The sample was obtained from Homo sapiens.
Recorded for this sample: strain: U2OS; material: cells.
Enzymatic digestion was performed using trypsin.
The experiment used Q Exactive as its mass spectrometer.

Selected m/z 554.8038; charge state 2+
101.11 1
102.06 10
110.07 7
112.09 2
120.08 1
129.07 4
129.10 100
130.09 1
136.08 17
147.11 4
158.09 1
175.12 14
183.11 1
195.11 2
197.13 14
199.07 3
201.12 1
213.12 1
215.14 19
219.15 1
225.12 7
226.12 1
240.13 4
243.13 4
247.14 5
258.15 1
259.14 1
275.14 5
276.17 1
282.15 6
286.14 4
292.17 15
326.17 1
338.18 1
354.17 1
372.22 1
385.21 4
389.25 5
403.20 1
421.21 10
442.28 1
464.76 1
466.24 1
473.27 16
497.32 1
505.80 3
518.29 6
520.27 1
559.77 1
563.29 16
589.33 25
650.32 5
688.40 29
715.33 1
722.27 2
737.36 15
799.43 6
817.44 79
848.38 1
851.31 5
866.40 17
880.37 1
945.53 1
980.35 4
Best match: YKEVAELTR (secure)
Mods: none
Chemical formula: C49H81N13O16
Precursor error: +0.6 ppm
Cleavages seen: 8 of 8
From protein: Spectrin beta chain, non-erythrocytic 1 (SPTBN1, Q01082)
Position in protein: 831-839
Order taken from the database: none
Interpreted peaks: y1 (175.12) | y2 (276.17) | y3 (389.25) | y4 (518.29) | y5 (589.33) | y6 (688.40) | y7 (817.44) | y8 (945.53) | y8++ (473.27) | b2 (292.17) | b3 (421.21) | y1-NH3 (158.09) | y2-NH3 (259.14) | y3-NH3 (372.22) | y7-H2O (799.43) | y8-NH3++ (464.76) | b2-NH3 (275.14) | b3-H2O (403.20) | internal LT-H2O (197.13) | internal LT (215.14) | internal EL-H2O (225.12) | internal KE-H2O (240.13) | internal EL (243.13) | internal KE (258.15) | immonium K (101.11) | immonium E (102.06) | immonium R-NH3 (112.09) | immonium Y (136.08)